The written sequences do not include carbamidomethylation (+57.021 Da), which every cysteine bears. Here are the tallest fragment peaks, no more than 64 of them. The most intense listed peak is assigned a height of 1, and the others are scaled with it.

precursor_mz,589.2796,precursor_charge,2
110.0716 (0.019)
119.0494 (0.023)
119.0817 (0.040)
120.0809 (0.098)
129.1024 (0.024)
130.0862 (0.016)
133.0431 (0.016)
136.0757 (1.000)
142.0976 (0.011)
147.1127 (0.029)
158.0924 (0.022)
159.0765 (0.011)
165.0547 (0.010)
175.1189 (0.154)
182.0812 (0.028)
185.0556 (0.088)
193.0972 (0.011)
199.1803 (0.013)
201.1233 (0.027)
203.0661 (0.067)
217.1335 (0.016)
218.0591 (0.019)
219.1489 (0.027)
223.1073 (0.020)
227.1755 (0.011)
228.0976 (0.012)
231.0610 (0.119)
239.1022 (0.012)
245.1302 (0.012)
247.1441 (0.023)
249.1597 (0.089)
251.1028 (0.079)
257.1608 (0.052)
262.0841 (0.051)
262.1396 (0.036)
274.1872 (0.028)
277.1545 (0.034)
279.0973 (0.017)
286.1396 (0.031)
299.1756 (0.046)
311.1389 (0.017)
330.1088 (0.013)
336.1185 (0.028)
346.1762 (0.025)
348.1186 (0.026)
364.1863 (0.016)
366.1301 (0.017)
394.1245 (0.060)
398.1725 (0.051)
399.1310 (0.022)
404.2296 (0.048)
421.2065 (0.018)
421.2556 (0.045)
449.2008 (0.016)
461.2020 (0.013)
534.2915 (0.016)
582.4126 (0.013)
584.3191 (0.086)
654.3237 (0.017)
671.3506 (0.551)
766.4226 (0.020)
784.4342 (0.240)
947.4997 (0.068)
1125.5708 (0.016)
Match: DDYISYFVR (99%)
PTMs: none
Molecular formula: C55H76N12O17
Monoisotopic mass: 1176.5451 Da
Precursor error: -0.4 ppm
Matched intensity: 80%
Backbone bonds with an ion: 7 of 8
Stretches of unproven order: none
Annotation: 120.08 imm F; 136.08 imm Y; 158.09 y1-NH3; 175.12 y1; 201.12 int. IS; 203.07 a2; 219.15 int. FV-CO; 223.11 int. SY-CO; 231.06 b2; 247.14 int. FV; 249.16 int. YI-CO; 251.10 int. SY; 257.16 y2-NH3; 274.19 y2; 277.15 int. YI; 279.10 int. DY; 311.14 int. YF; 346.18 int. YIS-H2O; 364.19 int. YIS; 366.13 a3; 394.12 b3; 398.17 int. SYF; 404.23 y3-NH3; 421.26 y3; 584.32 y4; 654.32 y5-NH3; 671.35 y5; 766.42 y6-H2O; 784.43 y6; 947.50 y7

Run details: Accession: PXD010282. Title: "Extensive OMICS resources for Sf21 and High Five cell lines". Organisms in this study: Spodoptera frugiperda and Trichoplusia ni. The sample: strain: Sf21; material: cells; extract: tryptic peptides, high pH reversed-phase prefractionated; method: MaxQuant Andromeda peak list, HCD FTMS. The protein sample was treated with trypsin for digestion. Peaks come from MaxQuant's processed lists, in which most multiply charged fragments are given as 1+.